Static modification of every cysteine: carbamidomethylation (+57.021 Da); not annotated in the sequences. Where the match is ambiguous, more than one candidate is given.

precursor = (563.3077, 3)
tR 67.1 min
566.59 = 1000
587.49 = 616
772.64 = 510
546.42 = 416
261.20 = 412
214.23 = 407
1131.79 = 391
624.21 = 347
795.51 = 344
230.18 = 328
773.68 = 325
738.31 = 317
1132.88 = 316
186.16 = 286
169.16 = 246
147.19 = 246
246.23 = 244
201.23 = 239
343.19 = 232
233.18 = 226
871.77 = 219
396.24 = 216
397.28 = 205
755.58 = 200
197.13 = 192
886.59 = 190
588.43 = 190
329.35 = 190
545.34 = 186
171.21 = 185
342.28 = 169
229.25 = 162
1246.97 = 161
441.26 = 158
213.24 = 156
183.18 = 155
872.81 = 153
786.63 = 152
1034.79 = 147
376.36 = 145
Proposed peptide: VNDLDPYVGKPLMVK
ID confidence: almost certain, 99%
Modified residues: none
Calculated monoisotopic mass: 1686.9015 Da
Source protein: Small ribosomal subunit protein bS1 (DR_1983, Q9RSY6)
Location: 247-261
Taxon: Deinococcus radiodurans
Precursor neutral mass: 1686.901 Da
Stretches of unproven order: V1-N2, G9-K10, P11-M13
Annotated peaks:
566.59 = 1000 <y(10)^2>
587.49 = 616 <y(5)>
772.64 = 510 <y(7)>
546.42 = 416 <?>
261.20 = 412 <?>
214.23 = 407 <b(2)>
1131.79 = 391 <y(10)>
624.21 = 347 <y(11)^2>
795.51 = 344 <?>
230.18 = 328 <?>
773.68 = 325 <y(7)+i>
738.31 = 317 <y(13)^2>
1132.88 = 316 <y(10)+i>
186.16 = 286 <a(2)>
169.16 = 246 <?>
147.19 = 246 <y(1)>
246.23 = 244 <y(2)>
201.23 = 239 <?>
343.19 = 232 <?>
233.18 = 226 <?>
871.77 = 219 <y(8)>
396.24 = 216 <?>
397.28 = 205 <?>
755.58 = 200 <y(7)-NH3>
197.13 = 192 <b(2)-NH3>
886.59 = 190 <?>
588.43 = 190 <y(5)+i>
329.35 = 190 <b(3)>
545.34 = 186 <?>
171.21 = 185 <?>
342.28 = 169 <?>
229.25 = 162 <y(2)-NH3>
1246.97 = 161 <?>
441.26 = 158 <?>
213.24 = 156 <?>
183.18 = 155 <?>
872.81 = 153 <y(8)+i>
786.63 = 152 <?>
1034.79 = 147 <y(9)>
376.36 = 145 <?>

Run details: The sample was taken from Deinococcus radiodurans R1 = ATCC 13939 = DSM 20539. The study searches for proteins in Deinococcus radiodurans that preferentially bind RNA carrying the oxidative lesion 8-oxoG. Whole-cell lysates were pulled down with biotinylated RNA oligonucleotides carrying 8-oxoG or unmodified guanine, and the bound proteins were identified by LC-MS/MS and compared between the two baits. Conditions of this sample: strain: R1 (ATCC 13939); material: whole-cell lysate; genotype: wild type; treatment: 8-oxoG-modified RNA bait; medium: TGY; time: harvested at OD600 0.8; extract: RNA affinity pull-down eluate. Protein cleavage by trypsin. Fragmentation mode: HCD. Fragment tolerance: 0.5 m/z.